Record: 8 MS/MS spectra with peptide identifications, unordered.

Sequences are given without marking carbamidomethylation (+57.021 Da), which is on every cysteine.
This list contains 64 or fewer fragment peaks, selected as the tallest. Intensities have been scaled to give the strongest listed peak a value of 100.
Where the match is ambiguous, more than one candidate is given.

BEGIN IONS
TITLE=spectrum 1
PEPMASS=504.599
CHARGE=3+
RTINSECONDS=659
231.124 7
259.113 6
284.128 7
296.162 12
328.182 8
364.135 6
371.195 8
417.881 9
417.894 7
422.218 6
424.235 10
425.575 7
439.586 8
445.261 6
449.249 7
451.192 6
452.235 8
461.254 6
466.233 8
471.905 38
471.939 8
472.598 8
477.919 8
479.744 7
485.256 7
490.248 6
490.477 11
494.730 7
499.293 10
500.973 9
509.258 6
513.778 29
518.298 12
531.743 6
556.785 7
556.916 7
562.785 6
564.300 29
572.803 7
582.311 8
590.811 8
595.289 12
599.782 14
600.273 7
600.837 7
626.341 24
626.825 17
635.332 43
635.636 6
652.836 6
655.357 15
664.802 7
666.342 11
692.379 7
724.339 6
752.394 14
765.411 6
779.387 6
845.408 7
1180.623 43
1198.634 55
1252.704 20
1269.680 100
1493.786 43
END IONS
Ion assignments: b3-H2O at 296.162 | y6++ at 328.182 | y8++ at 449.249 | y9++ at 513.778 | y5 at 518.298 | y10++ at 564.300 | y11-H2O++ at 590.811 | y12-H2O++ at 626.341 | y12-NH3++ at 626.825 | y12++ at 635.332 | y6 at 655.357 | y11-H2O at 1180.623 | y11 at 1198.634 | y12 at 1269.680
Top hit: ELAATENKHNLSGK, probability 0.99
Modifications: none | Molecular formula: C63H106N20O23 | Explained intensity: 47% | Precursor neutral mass: 1510.775 Da

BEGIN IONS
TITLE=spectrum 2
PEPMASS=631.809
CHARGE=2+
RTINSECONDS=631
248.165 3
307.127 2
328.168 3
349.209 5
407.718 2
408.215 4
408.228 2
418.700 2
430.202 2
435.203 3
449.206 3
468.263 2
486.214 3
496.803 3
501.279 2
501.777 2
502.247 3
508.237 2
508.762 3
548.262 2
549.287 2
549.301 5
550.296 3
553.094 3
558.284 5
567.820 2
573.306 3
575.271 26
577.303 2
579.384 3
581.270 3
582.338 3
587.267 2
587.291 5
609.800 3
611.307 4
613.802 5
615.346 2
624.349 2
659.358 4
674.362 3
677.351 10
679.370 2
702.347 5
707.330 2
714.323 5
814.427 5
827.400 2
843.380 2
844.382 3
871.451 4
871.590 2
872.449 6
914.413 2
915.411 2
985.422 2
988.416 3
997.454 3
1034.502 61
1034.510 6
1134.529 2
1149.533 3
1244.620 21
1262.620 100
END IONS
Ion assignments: y2 at 248.165 | y3 at 349.209 | y7++ at 407.718 | b4 at 449.206 | int YGHQ at 486.214 | b9++ at 508.237 | y5 at 549.287 | y10++ at 575.271 | y6 at 677.351 | b6 at 714.323 | y7 at 814.427 | b7 at 843.380 | y8 at 871.451 | b8 at 914.413 | b8 M+1 at 915.411 | b9-H2O at 997.454 | y9 at 1034.502 | y10 at 1149.533 | prec at 1262.620
Top hit: IDYGHQEATTK, probability 0.99
Modifications: none | Molecular formula: C54H83N15O20 | Explained intensity: 62% | Precursor neutral mass: 1261.603 Da

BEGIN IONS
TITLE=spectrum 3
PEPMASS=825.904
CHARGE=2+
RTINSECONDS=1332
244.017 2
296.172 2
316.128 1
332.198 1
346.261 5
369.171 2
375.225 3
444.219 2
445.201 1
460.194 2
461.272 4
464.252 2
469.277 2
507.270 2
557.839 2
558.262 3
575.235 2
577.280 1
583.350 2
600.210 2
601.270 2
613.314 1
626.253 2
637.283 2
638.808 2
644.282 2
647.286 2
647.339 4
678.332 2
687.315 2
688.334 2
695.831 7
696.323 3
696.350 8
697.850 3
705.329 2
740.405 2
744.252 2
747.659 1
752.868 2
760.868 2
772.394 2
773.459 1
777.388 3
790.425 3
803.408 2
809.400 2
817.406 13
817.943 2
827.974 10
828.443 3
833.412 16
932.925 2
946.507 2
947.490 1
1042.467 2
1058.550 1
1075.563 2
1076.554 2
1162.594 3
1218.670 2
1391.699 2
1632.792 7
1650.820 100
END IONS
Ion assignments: y4 at 461.272 | b5-H2O at 558.262 | y12++ at 638.808 | y6 at 647.339 | b6-H2O at 687.315 | y13++ at 695.831 | b6 at 705.329 | b14++ at 752.868 | prec-NH3++ at 817.406 | y8 at 833.412 | y9 at 946.507
Top hit: FINNSELGEGEDKAK, probability 0.90
Modifications: none | Molecular formula: C70H111N19O27 | Explained intensity: 20% | Precursor neutral mass: 1649.793 Da

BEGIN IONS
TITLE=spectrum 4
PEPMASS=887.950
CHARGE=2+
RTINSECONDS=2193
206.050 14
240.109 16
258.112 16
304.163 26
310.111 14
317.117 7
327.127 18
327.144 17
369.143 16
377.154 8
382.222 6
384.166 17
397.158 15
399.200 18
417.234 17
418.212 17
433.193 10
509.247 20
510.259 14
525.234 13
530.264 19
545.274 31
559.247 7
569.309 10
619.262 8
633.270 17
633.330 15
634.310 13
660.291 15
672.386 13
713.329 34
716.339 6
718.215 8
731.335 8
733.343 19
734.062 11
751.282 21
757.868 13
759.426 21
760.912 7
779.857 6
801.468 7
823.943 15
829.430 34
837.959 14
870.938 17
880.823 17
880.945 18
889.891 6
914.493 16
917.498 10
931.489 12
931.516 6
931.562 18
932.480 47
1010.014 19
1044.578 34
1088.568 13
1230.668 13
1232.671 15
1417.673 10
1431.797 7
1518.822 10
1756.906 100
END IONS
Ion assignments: b2 at 258.112 | y2 at 304.163 | b3-H2O at 327.127 | y10++ at 672.386 | b6-H2O at 713.329 | b6 at 731.335 | y7 at 931.489 | y8 at 1044.578 | y9 at 1230.668
Top hit: EQSSLWIEQKELER, probability 0.90
Modifications: none | Molecular formula: C77H123N21O27 | Explained intensity: 16% | Precursor neutral mass: 1773.885 Da

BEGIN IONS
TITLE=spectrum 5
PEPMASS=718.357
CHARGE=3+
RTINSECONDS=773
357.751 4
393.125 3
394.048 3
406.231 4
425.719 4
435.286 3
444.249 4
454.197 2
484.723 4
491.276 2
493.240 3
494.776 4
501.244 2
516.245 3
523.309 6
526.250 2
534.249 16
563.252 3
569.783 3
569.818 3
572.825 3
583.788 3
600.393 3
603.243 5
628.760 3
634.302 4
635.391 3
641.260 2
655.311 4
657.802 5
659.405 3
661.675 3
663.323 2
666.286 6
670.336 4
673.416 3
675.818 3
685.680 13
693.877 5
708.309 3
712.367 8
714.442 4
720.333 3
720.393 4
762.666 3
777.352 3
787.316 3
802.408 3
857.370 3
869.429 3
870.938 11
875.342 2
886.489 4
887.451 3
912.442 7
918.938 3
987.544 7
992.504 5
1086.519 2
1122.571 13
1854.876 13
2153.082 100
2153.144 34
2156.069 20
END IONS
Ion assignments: y7-H2O++ at 406.231 | b10++ at 534.249 | b11++ at 583.788 | y5 at 600.393 | b12++ at 634.302 | prec-H2O+++ at 712.367 | y6 at 714.442 | b14++ at 720.333 | b15++ at 777.352 | y8 at 886.489 | y17-H2O++ at 918.938 | y9 at 987.544 | y17 at 1854.876 | prec at 2153.082
Top hit: VAKDHSEQGDVTGDNIRPSK, probability 0.90
Modifications: none | Molecular formula: C88H145N29O34 | Explained intensity: 42% | Precursor neutral mass: 2152.049 Da

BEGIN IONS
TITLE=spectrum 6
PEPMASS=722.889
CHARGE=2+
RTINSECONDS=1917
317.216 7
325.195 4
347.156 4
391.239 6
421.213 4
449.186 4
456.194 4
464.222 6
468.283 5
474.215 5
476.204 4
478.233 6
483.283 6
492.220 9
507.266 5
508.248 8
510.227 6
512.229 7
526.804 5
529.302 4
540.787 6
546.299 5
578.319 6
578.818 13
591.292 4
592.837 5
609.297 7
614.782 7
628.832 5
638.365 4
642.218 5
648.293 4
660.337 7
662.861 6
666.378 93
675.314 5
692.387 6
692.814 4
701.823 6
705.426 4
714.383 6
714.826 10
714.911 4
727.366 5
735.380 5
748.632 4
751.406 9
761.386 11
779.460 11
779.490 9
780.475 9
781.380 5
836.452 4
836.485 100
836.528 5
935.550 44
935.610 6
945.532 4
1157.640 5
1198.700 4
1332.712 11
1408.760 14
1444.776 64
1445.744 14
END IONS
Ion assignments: b4 at 347.156 | int TGYV at 421.213 | y9++ at 468.283 | b5-H2O at 492.220 | b5 at 510.227 | y11++ at 578.319 | b6-H2O at 591.292 | b6 at 609.297 | b7-H2O at 648.293 | y6 at 666.378 | prec-NH3++ at 714.383 | b8-H2O at 761.386 | y7 at 779.460 | y8 at 836.485 | y9 at 935.550 | prec at 1444.776
Top hit: TSTGYVGLPSHIGR, probability 0.90
Modifications: none | Molecular formula: C63H101N19O20 | Explained intensity: 56% | Precursor neutral mass: 1443.763 Da

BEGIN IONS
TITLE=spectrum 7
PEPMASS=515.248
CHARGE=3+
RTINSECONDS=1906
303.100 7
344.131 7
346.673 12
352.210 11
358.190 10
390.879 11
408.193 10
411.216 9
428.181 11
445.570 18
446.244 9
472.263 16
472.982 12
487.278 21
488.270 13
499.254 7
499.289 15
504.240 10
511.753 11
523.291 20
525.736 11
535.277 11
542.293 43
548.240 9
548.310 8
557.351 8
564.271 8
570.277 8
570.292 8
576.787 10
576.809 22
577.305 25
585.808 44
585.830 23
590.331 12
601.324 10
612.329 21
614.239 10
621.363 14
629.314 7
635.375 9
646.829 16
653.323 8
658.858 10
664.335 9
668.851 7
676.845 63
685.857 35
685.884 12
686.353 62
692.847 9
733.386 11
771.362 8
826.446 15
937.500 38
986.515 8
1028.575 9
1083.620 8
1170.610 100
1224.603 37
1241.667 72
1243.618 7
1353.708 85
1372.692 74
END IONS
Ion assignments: b2 at 303.100 | y4 at 488.270 | y9++ at 542.293 | y10-H2O++ at 576.809 | y10-NH3++ at 577.305 | y10++ at 585.808 | y11-H2O++ at 612.329 | y12-H2O++ at 676.845 | y12++ at 685.857 | y8 at 986.515 | y10 at 1170.610 | y11-NH3 at 1224.603 | y11 at 1241.667
Top hit: (+42.01)-MEASPNDRLHFGK, probability 0.99
Modifications: acetylation on the N-terminus | Molecular formula: C66H102N20O21S | Explained intensity: 39% | Precursor neutral mass: 1542.722 Da

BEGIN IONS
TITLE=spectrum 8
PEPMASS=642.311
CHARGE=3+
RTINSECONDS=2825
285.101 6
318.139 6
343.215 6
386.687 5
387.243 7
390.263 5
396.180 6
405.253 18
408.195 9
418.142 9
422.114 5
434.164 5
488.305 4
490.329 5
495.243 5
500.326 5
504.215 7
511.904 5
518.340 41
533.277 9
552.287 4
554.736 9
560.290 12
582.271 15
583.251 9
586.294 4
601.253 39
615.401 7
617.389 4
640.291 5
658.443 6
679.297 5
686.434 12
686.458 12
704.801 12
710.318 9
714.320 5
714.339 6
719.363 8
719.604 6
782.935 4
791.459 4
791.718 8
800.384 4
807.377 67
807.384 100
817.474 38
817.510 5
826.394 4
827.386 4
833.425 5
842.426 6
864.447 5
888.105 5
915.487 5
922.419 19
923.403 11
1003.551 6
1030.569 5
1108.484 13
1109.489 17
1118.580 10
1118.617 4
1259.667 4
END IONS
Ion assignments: b3-H2O at 387.243 | b3 at 405.253 | y3 at 408.195 | b4-H2O at 500.326 | b4 at 518.340 | y9++ at 554.736 | y5 at 582.271 | int PAMWD at 601.253 | b5 at 615.401 | b6 at 686.434 | y6 at 710.318 | y7 at 807.377 | b7 at 817.474 | b8 at 1003.551 | y9 at 1108.484 | y9 M+1 at 1109.489 | b9 at 1118.580
Top hit: KYLLPAMWDPQSSTCK, probability 0.99
Modifications: only the fixed ones | Molecular formula: C86H133N21O25S2 | Explained intensity: 45% | Precursor neutral mass: 1923.911 Da

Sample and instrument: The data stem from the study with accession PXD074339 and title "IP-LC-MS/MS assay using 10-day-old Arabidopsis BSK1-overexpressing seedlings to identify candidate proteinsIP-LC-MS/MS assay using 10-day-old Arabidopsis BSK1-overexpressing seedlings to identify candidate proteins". Derived from Arabidopsis thaliana. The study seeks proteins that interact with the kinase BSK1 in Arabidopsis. Proteins were digested with trypsin. Data were collected with CID fragmentation on timsTOF Pro.